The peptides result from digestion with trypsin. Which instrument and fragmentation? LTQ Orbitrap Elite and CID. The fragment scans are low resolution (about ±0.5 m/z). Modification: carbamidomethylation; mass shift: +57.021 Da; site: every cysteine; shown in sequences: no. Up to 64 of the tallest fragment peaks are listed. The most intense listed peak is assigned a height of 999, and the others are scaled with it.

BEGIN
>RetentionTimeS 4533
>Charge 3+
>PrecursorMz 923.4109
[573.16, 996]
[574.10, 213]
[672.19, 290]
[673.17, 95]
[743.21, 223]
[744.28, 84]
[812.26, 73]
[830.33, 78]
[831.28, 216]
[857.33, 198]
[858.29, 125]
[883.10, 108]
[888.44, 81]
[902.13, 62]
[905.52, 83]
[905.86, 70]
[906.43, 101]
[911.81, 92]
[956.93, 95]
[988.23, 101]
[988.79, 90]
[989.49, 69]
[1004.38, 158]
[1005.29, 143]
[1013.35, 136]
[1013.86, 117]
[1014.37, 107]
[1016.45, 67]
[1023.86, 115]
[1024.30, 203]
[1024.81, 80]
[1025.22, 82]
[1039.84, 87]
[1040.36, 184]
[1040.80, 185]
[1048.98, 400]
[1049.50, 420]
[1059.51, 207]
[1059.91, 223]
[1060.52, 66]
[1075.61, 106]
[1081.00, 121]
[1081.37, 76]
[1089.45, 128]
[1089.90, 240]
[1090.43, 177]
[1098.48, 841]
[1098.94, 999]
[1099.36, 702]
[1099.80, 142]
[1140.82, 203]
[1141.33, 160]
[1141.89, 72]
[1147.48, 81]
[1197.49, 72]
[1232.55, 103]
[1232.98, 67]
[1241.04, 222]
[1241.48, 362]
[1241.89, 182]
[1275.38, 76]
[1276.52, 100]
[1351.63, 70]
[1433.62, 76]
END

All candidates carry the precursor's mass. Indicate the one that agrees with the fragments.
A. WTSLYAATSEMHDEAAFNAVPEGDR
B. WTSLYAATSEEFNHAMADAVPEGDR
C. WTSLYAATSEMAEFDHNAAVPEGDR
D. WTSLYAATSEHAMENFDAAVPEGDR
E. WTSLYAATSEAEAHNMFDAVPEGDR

Answer: A (WTSLYAATSEMHDEAAFNAVPEGDR). Series b and y, matched ions: 21 for A, 16 for B, 15 for C, 14 for D and 16 for E.

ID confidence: very strong
Annotation:
- y5, 573.16
- y6, 672.19
- y7, 743.21
- y8, 857.33
- y9, 1004.38
- y12, 1275.38
- y15^2+, 830.33
- y18^2+, 988.23
- y19^2+, 1023.86
- y20^2+, 1059.91
- y21^2+, 1140.82
- y22^2+, 1197.49
- y23^2+, 1241.04
- b11, 1241.48
- b14^2+, 812.26
- b16^2+, 883.10
- b18^2+, 1013.35
- b19^2+, 1048.98
- b20^2+, 1098.94
- b19-H2O^2+, 1039.84
- b20-H2O^2+, 1089.45
- y5 iso1, 574.10
- y6 iso1, 673.17
- y7 iso1, 744.28
- y8 iso1, 858.29